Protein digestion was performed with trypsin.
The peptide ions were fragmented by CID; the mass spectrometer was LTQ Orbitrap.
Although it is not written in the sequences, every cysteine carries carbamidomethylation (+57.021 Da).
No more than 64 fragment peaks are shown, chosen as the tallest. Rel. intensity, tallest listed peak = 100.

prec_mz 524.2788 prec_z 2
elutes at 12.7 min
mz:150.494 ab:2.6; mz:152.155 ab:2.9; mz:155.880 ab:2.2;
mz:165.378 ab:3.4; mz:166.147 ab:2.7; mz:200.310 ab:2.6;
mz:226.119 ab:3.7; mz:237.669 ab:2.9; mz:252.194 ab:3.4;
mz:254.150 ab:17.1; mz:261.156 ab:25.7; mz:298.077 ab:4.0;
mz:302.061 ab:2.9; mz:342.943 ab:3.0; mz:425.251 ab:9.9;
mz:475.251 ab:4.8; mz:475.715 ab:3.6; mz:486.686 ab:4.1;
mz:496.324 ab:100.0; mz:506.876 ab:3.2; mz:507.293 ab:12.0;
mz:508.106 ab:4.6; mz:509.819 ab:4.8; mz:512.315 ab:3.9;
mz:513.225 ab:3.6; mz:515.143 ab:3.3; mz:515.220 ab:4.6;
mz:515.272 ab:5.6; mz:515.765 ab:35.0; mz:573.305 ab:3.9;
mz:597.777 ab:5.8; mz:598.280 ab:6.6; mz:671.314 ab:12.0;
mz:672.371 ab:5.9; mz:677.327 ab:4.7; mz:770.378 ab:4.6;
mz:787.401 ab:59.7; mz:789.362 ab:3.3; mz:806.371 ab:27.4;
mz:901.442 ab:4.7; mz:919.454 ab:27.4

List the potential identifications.
KIEAMVDNK
Conf.: high

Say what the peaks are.
787.401 [b7]; 515.765 [precursor-NH3++]; 806.371 [y7]; 919.454 [y8]; 261.156 [y2]; 672.371 [b6]; 515.272 [precursor-H2O++]; 475.251 [y4]; 677.327 [y6]; 901.442 [b8]; 770.378 [b7-NH3]; 573.305 [b5]

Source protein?
Insulinase family protein (EIH03_14370, A0AB37XNM0), residues 142 to 150 (other genes whose proteins hold it: 17).